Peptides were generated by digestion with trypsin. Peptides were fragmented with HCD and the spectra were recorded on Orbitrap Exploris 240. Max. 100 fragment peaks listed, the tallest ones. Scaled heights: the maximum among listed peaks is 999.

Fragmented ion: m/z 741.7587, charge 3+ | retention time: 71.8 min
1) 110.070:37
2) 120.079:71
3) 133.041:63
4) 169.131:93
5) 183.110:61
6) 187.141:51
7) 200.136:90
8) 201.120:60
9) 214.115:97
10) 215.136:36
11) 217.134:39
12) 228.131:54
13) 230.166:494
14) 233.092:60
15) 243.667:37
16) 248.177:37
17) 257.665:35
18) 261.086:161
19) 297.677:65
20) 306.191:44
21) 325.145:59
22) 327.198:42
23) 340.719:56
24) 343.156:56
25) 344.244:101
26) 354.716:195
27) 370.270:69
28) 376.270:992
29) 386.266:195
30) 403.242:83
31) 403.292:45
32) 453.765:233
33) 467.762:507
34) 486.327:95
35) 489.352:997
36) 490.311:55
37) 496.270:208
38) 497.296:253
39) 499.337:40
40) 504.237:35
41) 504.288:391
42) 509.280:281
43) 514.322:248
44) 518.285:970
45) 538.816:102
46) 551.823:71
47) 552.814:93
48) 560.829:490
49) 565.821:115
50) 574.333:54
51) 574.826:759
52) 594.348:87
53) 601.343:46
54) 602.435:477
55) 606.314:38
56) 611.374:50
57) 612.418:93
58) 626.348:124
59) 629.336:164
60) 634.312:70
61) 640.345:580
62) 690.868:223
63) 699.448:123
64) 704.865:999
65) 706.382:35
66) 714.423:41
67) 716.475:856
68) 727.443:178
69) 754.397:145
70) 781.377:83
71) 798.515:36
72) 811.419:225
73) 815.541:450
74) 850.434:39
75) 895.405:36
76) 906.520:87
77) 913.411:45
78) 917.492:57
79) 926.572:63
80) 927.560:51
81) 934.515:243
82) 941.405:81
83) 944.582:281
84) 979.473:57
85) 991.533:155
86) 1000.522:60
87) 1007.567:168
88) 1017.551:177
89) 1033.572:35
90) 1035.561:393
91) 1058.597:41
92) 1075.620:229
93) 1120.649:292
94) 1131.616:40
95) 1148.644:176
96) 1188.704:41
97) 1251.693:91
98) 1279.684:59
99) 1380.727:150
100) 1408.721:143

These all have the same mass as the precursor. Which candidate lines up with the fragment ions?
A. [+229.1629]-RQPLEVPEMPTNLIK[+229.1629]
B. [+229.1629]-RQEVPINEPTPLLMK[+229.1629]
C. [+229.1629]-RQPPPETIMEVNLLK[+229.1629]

C. Count the b and y ions that match: 11 for A, 4 for B and 27 for C.

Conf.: 99%
Peak identities: 704.865: b(10)(2+) | 489.352: y(2) | 376.270: y(1) | 518.285: b(7)(2+) | 716.475: y(4) | 574.826: b(8)(2+) | 640.345: b(9)(2+) | 467.762: b(6)(2+) | 230.166: tag ion | 602.435: y(3) | 815.541: y(5) | 1035.561: b(7) | 1120.649: a(8) | 509.280: b(7)-H2O(2+) | 944.582: y(6) | 497.296: b(2)-NH3 | 514.322: b(2) | 934.515: b(6) | 1075.620: y(7) | 811.419: b(12)(2+) | 354.716: b(4)(2+) | 386.266: b(1) | 1017.551: b(7)-H2O | 1148.644: b(8) | 1007.567: a(7) | 261.086: ME internal | 1380.727: a(10) | 754.397: b(11)(2+) | 1408.721: b(10) | 699.448: y(4)-NH3 | 565.821: b(8)-H2O(2+) | 214.115: VN internal | 486.327: a(2) | 1251.693: a(9) | 200.136: NL-CO internal | 594.348: b(3)-NH3 | 906.520: a(6) | 403.242: b(5)(2+) | 297.677: b(3)-NH3(2+) | 926.572: y(6)-H2O | 233.092: ME-CO internal | 325.145: EVN-H2O internal | 1279.684: b(9) | 917.492: b(6)-NH3 | 343.156: EVN internal | 228.131: NL internal | 187.141: TI-CO internal | 927.560: y(6)-NH3 | 611.374: b(3) | 306.191: b(3)(2+) | 327.198: VNL internal | 1188.704: y(8) | 1058.597: y(7)-NH3 | 1131.616: b(8)-NH3 | 798.515: y(5)-NH3 | 215.136: TI internal | 257.665: b(2)(2+)